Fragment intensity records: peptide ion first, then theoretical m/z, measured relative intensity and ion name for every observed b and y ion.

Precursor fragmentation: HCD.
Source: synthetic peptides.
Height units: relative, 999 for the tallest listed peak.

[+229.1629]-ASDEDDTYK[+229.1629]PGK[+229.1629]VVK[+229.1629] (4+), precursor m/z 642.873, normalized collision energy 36
mz: 569.709; RelativeIntensity: 999; label: y9^3+
mz: 543.376; RelativeIntensity: 669; label: y6^2+
mz: 862.363; RelativeIntensity: 559; label: b6
mz: 608.052; RelativeIntensity: 460; label: y10^3+
mz: 742.369; RelativeIntensity: 400; label: b9^2+
mz: 747.336; RelativeIntensity: 330; label: b5
mz: 376.276; RelativeIntensity: 220; label: y1
mz: 503.266; RelativeIntensity: 220; label: b3
mz: 689.408; RelativeIntensity: 180; label: y12^3+
mz: 756.761; RelativeIntensity: 140; label: y14^3+
mz: 1085.745; RelativeIntensity: 140; label: y6
mz: 301.207; RelativeIntensity: 100; label: b1
mz: 475.344; RelativeIntensity: 100; label: y2
mz: 722.005; RelativeIntensity: 100; label: y7^2+
mz: 481.672; RelativeIntensity: 90; label: y7^3+
mz: 536.027; RelativeIntensity: 90; label: y8^3+
mz: 574.413; RelativeIntensity: 70; label: y3
mz: 665.693; RelativeIntensity: 70; label: b12^3+
mz: 731.738; RelativeIntensity: 70; label: b14^3+
mz: 963.410; RelativeIntensity: 70; label: b7
mz: 646.394; RelativeIntensity: 60; label: y11^3+
mz: 698.716; RelativeIntensity: 60; label: b13^3+
mz: 632.309; RelativeIntensity: 50; label: b4
mz: 494.850; RelativeIntensity: 40; label: y5^2+
mz: 388.239; RelativeIntensity: 30; label: b2
mz: 727.751; RelativeIntensity: 30; label: y13^3+
mz: 803.537; RelativeIntensity: 30; label: y8^2+
mz: 466.339; RelativeIntensity: 20; label: y4^2+
mz: 854.060; RelativeIntensity: 20; label: y9^2+
mz: 911.574; RelativeIntensity: 20; label: y10^2+
mz: 1091.122; RelativeIntensity: 20; label: y13^2+

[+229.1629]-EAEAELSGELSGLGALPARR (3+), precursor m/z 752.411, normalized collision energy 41
mz: 759.372; RelativeIntensity: 999; label: b5
mz: 175.119; RelativeIntensity: 669; label: y1
mz: 630.330; RelativeIntensity: 500; label: b4
mz: 559.292; RelativeIntensity: 460; label: b3
mz: 359.213; RelativeIntensity: 290; label: b1
mz: 499.310; RelativeIntensity: 250; label: y4
mz: 872.456; RelativeIntensity: 240; label: b6
mz: 430.250; RelativeIntensity: 180; label: b2
mz: 331.220; RelativeIntensity: 170; label: y2
mz: 1145.552; RelativeIntensity: 170; label: b9
mz: 250.159; RelativeIntensity: 160; label: y4^2+
mz: 555.841; RelativeIntensity: 140; label: y11^2+
mz: 740.453; RelativeIntensity: 110; label: y7
mz: 1016.510; RelativeIntensity: 110; label: b8
mz: 959.488; RelativeIntensity: 100; label: b7
mz: 370.730; RelativeIntensity: 80; label: y7^2+
mz: 402.257; RelativeIntensity: 80; label: y3
mz: 455.783; RelativeIntensity: 70; label: y9^2+
mz: 748.931; RelativeIntensity: 70; label: y15^2+
mz: 997.590; RelativeIntensity: 70; label: y10
mz: 427.272; RelativeIntensity: 60; label: y8^2+
mz: 910.558; RelativeIntensity: 50; label: y9
mz: 306.701; RelativeIntensity: 40; label: y5^2+
mz: 342.219; RelativeIntensity: 40; label: y6^2+
mz: 848.971; RelativeIntensity: 40; label: y17^2+
mz: 949.010; RelativeIntensity: 40; label: y19^2+
mz: 692.389; RelativeIntensity: 30; label: y14^2+
mz: 1041.057; RelativeIntensity: 30; label: b19^2+
mz: 620.362; RelativeIntensity: 20; label: y12^2+
mz: 648.873; RelativeIntensity: 20; label: y13^2+
mz: 683.431; RelativeIntensity: 20; label: y6
mz: 813.452; RelativeIntensity: 20; label: y16^2+
mz: 853.537; RelativeIntensity: 20; label: y8
mz: 1110.674; RelativeIntensity: 20; label: y11
mz: 913.492; RelativeIntensity: 10; label: y18^2+
mz: 1258.636; RelativeIntensity: 10; label: b10
mz: 1296.738; RelativeIntensity: 10; label: y13
mz: 1383.770; RelativeIntensity: 10; label: y14

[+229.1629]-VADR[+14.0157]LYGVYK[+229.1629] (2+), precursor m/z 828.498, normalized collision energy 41
mz: 515.303; RelativeIntensity: 999; label: b3
mz: 376.276; RelativeIntensity: 599; label: y1
mz: 329.239; RelativeIntensity: 569; label: b1
mz: 539.339; RelativeIntensity: 519; label: y2
mz: 571.350; RelativeIntensity: 480; label: y7^2+
mz: 695.429; RelativeIntensity: 380; label: y4
mz: 400.276; RelativeIntensity: 330; label: b2
mz: 858.492; RelativeIntensity: 310; label: y5
mz: 685.419; RelativeIntensity: 150; label: b4
mz: 638.407; RelativeIntensity: 130; label: y3
mz: 971.576; RelativeIntensity: 130; label: y6
mz: 1280.720; RelativeIntensity: 60; label: b9
mz: 1117.657; RelativeIntensity: 40; label: b8
mz: 1141.693; RelativeIntensity: 40; label: y7
mz: 559.332; RelativeIntensity: 30; label: b8^2+
mz: 1018.588; RelativeIntensity: 30; label: b7
mz: 1327.757; RelativeIntensity: 30; label: y9

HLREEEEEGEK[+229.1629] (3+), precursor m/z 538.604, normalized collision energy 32
mz: 562.340; RelativeIntensity: 999; label: y3
mz: 376.276; RelativeIntensity: 839; label: y1
mz: 462.215; RelativeIntensity: 829; label: b7^2+
mz: 526.736; RelativeIntensity: 669; label: b8^2+
mz: 738.873; RelativeIntensity: 629; label: y10^2+
mz: 397.693; RelativeIntensity: 450; label: b6^2+
mz: 691.382; RelativeIntensity: 290; label: y4
mz: 682.331; RelativeIntensity: 280; label: y9^2+
mz: 923.422; RelativeIntensity: 250; label: b7
mz: 505.318; RelativeIntensity: 230; label: y2
mz: 619.768; RelativeIntensity: 190; label: b10^2+
mz: 251.150; RelativeIntensity: 170; label: b2
mz: 555.247; RelativeIntensity: 160; label: b9^2+
mz: 794.379; RelativeIntensity: 160; label: b6
mz: 333.172; RelativeIntensity: 130; label: b5^2+
mz: 820.425; RelativeIntensity: 130; label: y5
mz: 281.674; RelativeIntensity: 100; label: y3^2+

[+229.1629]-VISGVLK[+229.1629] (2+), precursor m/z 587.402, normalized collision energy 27
mz: 329.239; RelativeIntensity: 999; label: b1
mz: 845.566; RelativeIntensity: 500; label: y6
mz: 442.323; RelativeIntensity: 410; label: b2
mz: 732.482; RelativeIntensity: 350; label: y5
mz: 376.276; RelativeIntensity: 330; label: y1
mz: 645.450; RelativeIntensity: 270; label: y4
mz: 489.360; RelativeIntensity: 240; label: y2
mz: 529.355; RelativeIntensity: 230; label: b3
mz: 685.445; RelativeIntensity: 160; label: b5
mz: 798.529; RelativeIntensity: 120; label: b6

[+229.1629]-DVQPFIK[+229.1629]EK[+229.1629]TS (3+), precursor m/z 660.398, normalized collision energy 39
mz: 572.324; RelativeIntensity: 999; label: b3
mz: 345.197; RelativeIntensity: 949; label: b1
mz: 444.266; RelativeIntensity: 599; label: b2
mz: 704.434; RelativeIntensity: 450; label: y8^2+
mz: 564.355; RelativeIntensity: 230; label: y3
mz: 693.398; RelativeIntensity: 200; label: y4
mz: 816.445; RelativeIntensity: 160; label: b5
mz: 643.897; RelativeIntensity: 130; label: b7^2+
mz: 817.998; RelativeIntensity: 120; label: y10^2+
mz: 582.374; RelativeIntensity: 110; label: y6^2+
mz: 1050.656; RelativeIntensity: 110; label: y5
mz: 525.832; RelativeIntensity: 100; label: y5^2+
mz: 929.529; RelativeIntensity: 100; label: b6
mz: 708.419; RelativeIntensity: 90; label: b8^2+
mz: 1407.861; RelativeIntensity: 80; label: y8
mz: 669.377; RelativeIntensity: 70; label: b4
mz: 768.464; RelativeIntensity: 60; label: y9^2+
mz: 655.908; RelativeIntensity: 50; label: y7^2+